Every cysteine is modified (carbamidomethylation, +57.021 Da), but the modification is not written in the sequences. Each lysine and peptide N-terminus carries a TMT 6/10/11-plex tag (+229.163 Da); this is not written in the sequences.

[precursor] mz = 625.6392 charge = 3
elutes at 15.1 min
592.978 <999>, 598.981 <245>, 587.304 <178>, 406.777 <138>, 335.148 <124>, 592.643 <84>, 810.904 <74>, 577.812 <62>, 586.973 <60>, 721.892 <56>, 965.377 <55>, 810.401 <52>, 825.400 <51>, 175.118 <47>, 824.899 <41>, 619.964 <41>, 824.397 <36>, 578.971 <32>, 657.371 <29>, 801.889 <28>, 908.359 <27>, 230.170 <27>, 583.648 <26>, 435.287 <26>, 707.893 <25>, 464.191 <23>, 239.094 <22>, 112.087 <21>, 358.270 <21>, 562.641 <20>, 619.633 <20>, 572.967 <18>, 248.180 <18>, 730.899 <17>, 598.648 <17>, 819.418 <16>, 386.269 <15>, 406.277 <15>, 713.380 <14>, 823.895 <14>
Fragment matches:
mz,ion
175.118,y1
335.148,y2
464.191,y3
908.359,y7
965.377,y8
386.269,b1
406.777,b3-H3PO4^2
435.287,b4-H3PO4^2
657.371,b8-H3PO4^2
721.892,b9-H3PO4^2
592.978,prec-H3PO4^3
619.633,prec-H2O^3
619.964,prec-NH3^3
112.087,Imm-R-NH3
230.170,tag ion
First choice: RKS(ph)GPSMEECR (99%)
Calculated monoisotopic mass: 1873.8945 Da; Bond coverage: 6 of 10; Species: Danio rerio; Order taken from the database: K2-S3, P5-E8

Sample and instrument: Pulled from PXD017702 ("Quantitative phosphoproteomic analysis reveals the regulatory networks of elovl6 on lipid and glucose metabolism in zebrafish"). The biological source of the sample is Danio rerio. Sample details: material: liver; extract: IMAC phosphopeptide enrichment; tmt mix: wild type and elovl6 knockout livers. Proteins were proteolysed with trypsin. How were the spectra acquired? On Q Exactive Plus, using HCD.